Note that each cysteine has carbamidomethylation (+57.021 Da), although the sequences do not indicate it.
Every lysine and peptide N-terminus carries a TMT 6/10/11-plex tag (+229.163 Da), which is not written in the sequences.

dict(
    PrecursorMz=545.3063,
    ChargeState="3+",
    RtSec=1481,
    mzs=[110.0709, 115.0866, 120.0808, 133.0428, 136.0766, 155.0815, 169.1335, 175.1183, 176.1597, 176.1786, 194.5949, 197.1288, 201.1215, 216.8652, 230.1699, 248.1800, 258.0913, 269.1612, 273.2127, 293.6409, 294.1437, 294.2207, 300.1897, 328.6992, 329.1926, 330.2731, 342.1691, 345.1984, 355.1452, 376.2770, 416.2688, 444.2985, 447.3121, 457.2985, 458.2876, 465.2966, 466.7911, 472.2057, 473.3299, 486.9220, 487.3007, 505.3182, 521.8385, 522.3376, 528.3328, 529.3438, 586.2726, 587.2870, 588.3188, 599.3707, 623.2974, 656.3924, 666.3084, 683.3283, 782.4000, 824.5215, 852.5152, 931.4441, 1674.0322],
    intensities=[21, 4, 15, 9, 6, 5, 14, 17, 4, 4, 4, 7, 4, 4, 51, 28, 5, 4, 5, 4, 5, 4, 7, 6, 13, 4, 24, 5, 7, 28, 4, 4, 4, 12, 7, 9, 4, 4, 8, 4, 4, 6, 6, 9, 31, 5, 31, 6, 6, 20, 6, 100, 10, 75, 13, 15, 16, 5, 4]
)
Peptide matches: {"VGAAAGPVVPPCPGR": "very high, 99%"}
Modified residues: only the fixed ones
Intensity explained: 64%
Bond coverage: 9 of 14
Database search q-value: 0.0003
Source protein: Alpha-2-HS-glycoprotein (AHSG, P02765)
Residues: 347-361
Organism: Homo sapiens
Observed mass: 1632.897 Da
Specificity: one end was not made by the enzyme
Residues whose order the peaks leave open: V1-A3, P7-V8, P11-C12, P13-G14
Annotated peaks: 656.3924 b6+, 683.3283 y6+, 230.1699 intact tag, 586.2726 y5+, 528.3328 b4+, 342.1691 y6++, 599.3707 b5+, 175.1183 y1+, 852.5152 b8+, 824.5215 a8+, 169.1335 PV-CO internal, 329.1926 y3+, 782.4000 y7+, 457.2985 b3+, 666.3084 y6-NH3+, 133.0428 C(cam) immonium, 355.1452 PPC internal, 197.1288 PV internal, 258.0913 PC internal, 155.0815 GP internal, 293.6409 y5++

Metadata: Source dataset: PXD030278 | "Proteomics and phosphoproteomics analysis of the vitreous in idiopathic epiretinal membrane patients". The sample under study is from Homo sapiens. Experimental condition: material: vitreous humor. The digesting enzyme was trypsin. The instrument was Orbitrap Exploris 480, and the fragmentation method was HCD.